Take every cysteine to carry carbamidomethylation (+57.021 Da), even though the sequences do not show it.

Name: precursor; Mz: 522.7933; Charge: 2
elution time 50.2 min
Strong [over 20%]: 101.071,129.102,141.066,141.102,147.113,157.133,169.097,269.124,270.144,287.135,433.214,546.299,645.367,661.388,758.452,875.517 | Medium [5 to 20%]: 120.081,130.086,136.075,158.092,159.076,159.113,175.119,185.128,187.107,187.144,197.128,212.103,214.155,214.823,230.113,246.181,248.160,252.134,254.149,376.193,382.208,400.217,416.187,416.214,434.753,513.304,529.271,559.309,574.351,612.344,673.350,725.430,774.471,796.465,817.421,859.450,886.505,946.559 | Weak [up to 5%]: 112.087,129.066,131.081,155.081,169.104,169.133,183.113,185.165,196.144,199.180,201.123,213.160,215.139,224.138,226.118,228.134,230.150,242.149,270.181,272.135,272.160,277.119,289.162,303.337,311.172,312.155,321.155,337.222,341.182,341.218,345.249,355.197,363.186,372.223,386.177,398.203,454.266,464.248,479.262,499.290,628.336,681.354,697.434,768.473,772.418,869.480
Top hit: GTQLVLGSNR
Certainty: near certain
Modified residues: none | Chemical formula: C43H77N15O15 | Theoretical neutral mass: 1043.5724 Da | Cleavages seen: 8 of 9 | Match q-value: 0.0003 | Precursor neutral mass: 1043.572 Da
Matched peaks: 175.119 is y1, 289.162 is y2, 376.193 is y3, 433.214 is y4, 546.299 is y5, 645.367 is y6, 758.452 is y7, 886.505 is y8, 159.076 is b2, 287.135 is b3, 400.217 is b4, 499.290 is b5, 158.092 is y1-NH3, 272.135 is y2-NH3, 416.187 is y4-NH3, 529.271 is y5-NH3, 628.336 is y6-NH3, 869.480 is y8-NH3, 434.753 is y8-H2O^2, 141.066 is b2-H2O, 269.124 is b3-H2O, 382.208 is b4-H2O, 131.081 is a2, 372.223 is a4, 185.165 is int(LV-CO), 212.103 is int(TQ-H2O), 213.160 is int(LV), 214.155 is int(QL-CO), 230.113 is int(TQ), 242.149 is int(QL), 270.181 is int(VLG), 341.218 is int(QLV), 101.071 is immonium Q, 112.087 is immonium R-NH3

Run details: The digest was prepared with trypsin. These spectra were measured on Q Exactive HF.